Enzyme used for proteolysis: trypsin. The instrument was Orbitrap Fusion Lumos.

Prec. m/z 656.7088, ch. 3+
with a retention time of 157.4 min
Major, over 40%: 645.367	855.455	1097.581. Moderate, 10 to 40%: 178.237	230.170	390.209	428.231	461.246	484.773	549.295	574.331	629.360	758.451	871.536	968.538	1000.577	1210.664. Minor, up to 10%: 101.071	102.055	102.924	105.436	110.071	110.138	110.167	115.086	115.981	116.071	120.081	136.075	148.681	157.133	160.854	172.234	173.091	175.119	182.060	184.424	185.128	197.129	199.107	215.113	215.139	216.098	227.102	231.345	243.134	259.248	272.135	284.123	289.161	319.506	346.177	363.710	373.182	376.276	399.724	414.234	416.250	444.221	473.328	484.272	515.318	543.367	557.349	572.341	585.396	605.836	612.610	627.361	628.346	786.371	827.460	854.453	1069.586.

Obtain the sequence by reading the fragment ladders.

A precursor at m/z 656.7088 with charge 3+ means a neutral mass of 1967.105 Da.

y-ion ladder, read starting at the C-terminus, from H2O plus a proton (19.018):
y1 175.119: +156.101 = R
y ion 289.161: +114.042 = a gap consistent with N, or G + G
y ion 390.209: +101.048 = T
y ion 461.246: +71.037 = A
y ion 574.331: +113.085 = L/I
y ion 645.367: +71.036 = A
y ion 758.451: +113.084 = L/I
y ion 871.536: +113.085 = L/I
y ion 1000.577: +129.041 = E
From: last y ion; to: whole peptide (MH+); difference: 967.53 = a gap, not read here

b ions read from the N-terminal end; the starting point is a proton (1.007):
b1 416.250: +415.243 = W with the terminal +229.16
b2 515.318: +99.068 = V
b3 572.341: +57.023 = G
b4 629.360: +57.019 = G
b6 855.455: +226.095 = tentatively E + P, order unknown
b7 968.538: +113.083 = L/I
b8 1097.581: +129.043 = E
b9 1210.664: +113.083 = L/I

So far the sequence reads [TMT6plex]-WVGG[226.095]LELLALAT[114.042]R, with masses in place of the unread parts. Mass does not tell L from I, so L stands for either.

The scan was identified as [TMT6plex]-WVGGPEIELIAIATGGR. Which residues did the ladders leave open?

Gap 226.095 -> PE (226.095)
Gap 114.042 -> GG (114.043)
Whole peptide: calculated 1967.104 Da, measured 1967.105.

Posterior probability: 0.99
Fragment assignments: 102.06 is imm(E), 157.13 is internal IA-CO, 173.09 is internal AT, 175.12 is y1, 185.13 is internal IA, 199.11 is internal PE-CO, 215.11 is y2-NH3, 215.14 is internal EI-CO, 216.10 is internal TGG, 227.10 is internal PE, 230.17 is whole tag, 243.13 is internal EI, 272.14 is y3-NH3, 284.12 is internal GPE, 289.16 is y3, 373.18 is y4-NH3, 390.21 is y4, 416.25 is b1, 444.22 is y5-NH3, 461.25 is y5, 515.32 is b2, 572.34 is b3, 574.33 is y6, 627.36 is y7-H2O, 628.35 is y7-NH3, 629.36 is b4, 645.37 is y7, 758.45 is y8, 827.46 is a6, 855.46 is b6, 871.54 is y9, 968.54 is b7, 1000.58 is y10, 1069.59 is a8, 1097.58 is b8, 1210.66 is b9